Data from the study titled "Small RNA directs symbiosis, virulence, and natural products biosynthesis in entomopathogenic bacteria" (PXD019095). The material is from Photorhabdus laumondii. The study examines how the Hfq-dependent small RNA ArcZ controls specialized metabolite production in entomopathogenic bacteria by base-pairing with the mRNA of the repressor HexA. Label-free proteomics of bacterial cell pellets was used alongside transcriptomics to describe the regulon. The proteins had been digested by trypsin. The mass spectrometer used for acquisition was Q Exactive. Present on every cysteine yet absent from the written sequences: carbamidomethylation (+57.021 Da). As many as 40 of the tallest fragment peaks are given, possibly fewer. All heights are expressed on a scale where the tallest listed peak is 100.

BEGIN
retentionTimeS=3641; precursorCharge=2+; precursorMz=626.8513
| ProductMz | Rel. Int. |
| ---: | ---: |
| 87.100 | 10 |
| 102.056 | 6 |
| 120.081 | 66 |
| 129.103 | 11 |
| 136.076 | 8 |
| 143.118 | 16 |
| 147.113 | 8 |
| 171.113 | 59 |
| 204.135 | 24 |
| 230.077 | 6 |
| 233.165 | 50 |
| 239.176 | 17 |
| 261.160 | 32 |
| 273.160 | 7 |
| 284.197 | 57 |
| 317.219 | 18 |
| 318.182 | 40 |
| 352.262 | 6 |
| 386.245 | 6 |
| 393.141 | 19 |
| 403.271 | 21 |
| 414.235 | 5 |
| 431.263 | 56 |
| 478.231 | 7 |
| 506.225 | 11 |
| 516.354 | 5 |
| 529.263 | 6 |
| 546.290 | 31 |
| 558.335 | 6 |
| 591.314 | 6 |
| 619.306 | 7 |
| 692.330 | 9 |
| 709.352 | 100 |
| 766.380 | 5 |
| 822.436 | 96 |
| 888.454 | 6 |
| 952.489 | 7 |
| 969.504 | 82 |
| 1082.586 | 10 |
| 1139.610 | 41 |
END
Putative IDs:
1. IGLFLYDNLGK | almost certain, 99%
Error: +1.4 ppm; Backbone bonds with an ion: 10 of 10; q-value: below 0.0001; Protein's organism: Photorhabdus laumondii
Annotation:
120.081: immonium F
129.103: y1-18
136.076: immonium Y
143.118: a2
147.113: y1
171.113: b2
204.135: y2
230.077: internal DN
233.165: internal LF-28
261.160: internal LF
284.197: b3
317.219: y3
318.182: internal GLF
393.141: internal YDN
403.271: a4
414.235: y4-17
431.263: b4
506.225: internal LYDN
529.263: y5-17
546.290: y5
692.330: y6-17
709.352: y6
822.436: b7
969.504: y8
1082.586: y9
1139.610: y10